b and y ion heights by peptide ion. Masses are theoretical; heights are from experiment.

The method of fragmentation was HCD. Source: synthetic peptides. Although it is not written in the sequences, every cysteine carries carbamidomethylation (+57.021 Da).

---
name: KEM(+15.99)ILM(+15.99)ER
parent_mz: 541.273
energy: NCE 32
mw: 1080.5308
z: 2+
mzs: [175.119, 258.145, 304.162, 405.180, 412.704, 451.197, 518.264, 564.281, 631.348, 677.365, 778.384, 824.400, 907.426, 953.443]
intensities: [96, 32, 21, 18, 11, 29, 14, 75, 14, 57, 11, 79, 11, 100]
label: ["y1", "b2", "y2", "b3", "y6^2+", "y3", "b4", "y4", "b5", "y5", "b6", "y6", "b7", "y7"]

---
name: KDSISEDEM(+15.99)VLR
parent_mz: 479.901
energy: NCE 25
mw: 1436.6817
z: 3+
mzs: [175.119, 194.139, 244.129, 266.142, 267.657, 288.203, 331.161, 332.178, 387.271, 388.177, 389.692, 444.245, 452.698, 454.213, 497.729, 526.216, 531.277, 534.307, 660.320, 663.349, 775.347, 778.376, 904.389, 907.419, 994.451, 1051.425, 1150.493]
intensities: [39, 3, 22, 3, 17, 70, 9, 11, 100, 5, 13, 49, 5, 3, 8, 11, 25, 78, 30, 31, 57, 38, 23, 6, 2, 11, 3]
label: ["y1", "y3^2+", "b2", "b5^2+", "y4^2+", "y2", "b3", "y5^2+", "y3", "b7^2+", "y6^2+", "b4", "b8^2+", "y7^2+", "y8^2+", "b9^2+", "b5", "y4", "b6", "y5", "b7", "y6", "b8", "y7", "y8", "b9", "b10"]

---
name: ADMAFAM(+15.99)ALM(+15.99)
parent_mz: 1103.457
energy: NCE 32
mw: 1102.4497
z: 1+
mzs: [166.053, 279.137, 318.112, 350.174, 389.149, 497.210, 536.217, 568.247, 607.254, 715.315, 754.290, 825.327]
intensities: [81, 93, 100, 37, 69, 49, 59, 29, 74, 8, 49, 27]
label: ["y1", "y2", "b3", "y3", "b4", "y4", "b5", "y5", "b6", "y6", "b7", "b8"]

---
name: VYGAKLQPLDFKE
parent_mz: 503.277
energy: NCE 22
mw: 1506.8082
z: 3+
mzs: [148.060, 263.139, 374.697, 380.721, 423.224, 429.248, 538.251, 543.303, 559.316, 594.835, 623.346, 704.877, 748.388, 760.435, 989.530]
intensities: [1, 16, 5, 2, 7, 1, 3, 2, 1, 2, 100, 44, 9, 3, 1]
label: ["y1", "b2", "y6^2+", "b7^2+", "y3", "b8^2+", "y4", "b10^2+", "y9^2+", "y10^2+", "y11^2+", "y12^2+", "y6", "b7", "y8"]